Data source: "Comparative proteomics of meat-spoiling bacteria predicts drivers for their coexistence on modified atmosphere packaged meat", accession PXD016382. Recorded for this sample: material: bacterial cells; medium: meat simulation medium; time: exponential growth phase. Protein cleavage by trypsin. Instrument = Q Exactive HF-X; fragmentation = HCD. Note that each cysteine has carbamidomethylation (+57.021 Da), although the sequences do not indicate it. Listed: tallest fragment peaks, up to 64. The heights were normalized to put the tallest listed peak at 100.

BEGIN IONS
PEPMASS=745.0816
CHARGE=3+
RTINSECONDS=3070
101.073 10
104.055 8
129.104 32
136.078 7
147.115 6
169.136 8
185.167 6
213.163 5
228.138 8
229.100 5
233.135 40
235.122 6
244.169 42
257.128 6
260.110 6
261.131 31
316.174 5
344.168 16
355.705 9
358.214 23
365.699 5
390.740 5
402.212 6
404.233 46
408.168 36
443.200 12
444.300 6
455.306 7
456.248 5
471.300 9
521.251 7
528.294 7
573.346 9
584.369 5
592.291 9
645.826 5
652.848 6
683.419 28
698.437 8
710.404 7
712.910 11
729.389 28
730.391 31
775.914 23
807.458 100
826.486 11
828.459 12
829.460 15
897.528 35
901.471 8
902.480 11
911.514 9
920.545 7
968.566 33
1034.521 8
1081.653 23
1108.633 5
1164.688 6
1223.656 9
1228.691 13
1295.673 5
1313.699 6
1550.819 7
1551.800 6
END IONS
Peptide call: KNLVEVPMVDSTIPHEVIGR
Estimated confidence: 0.99
PTMs: none; Chemical formula: C98H165N27O30S; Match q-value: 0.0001; Protein: Small ribosomal subunit protein uS5 (rpsE, A0A2R7ZUI9); Position in protein: 69-88; Protein's organism: Carnobacterium divergens; Order not shown by the fragments: K1-V4, E5-V6, S11-T12, V17-R20
Peak assignments: 104.06 M immonium | 355.71 y6(2+) | 390.74 b7(2+) | 404.23 y7(2+) | 443.20 internal PMVD | 444.30 y4 | 455.31 b4 | 573.35 y5 | 683.42 b6 | 710.40 y6 | 775.91 y14(2+) | 807.46 y7 | 911.51 b8 | 920.55 y8 | 1108.63 y10 | 1223.66 y11 | 1295.67 b12-H2O | 1313.70 b12 | 1550.82 y14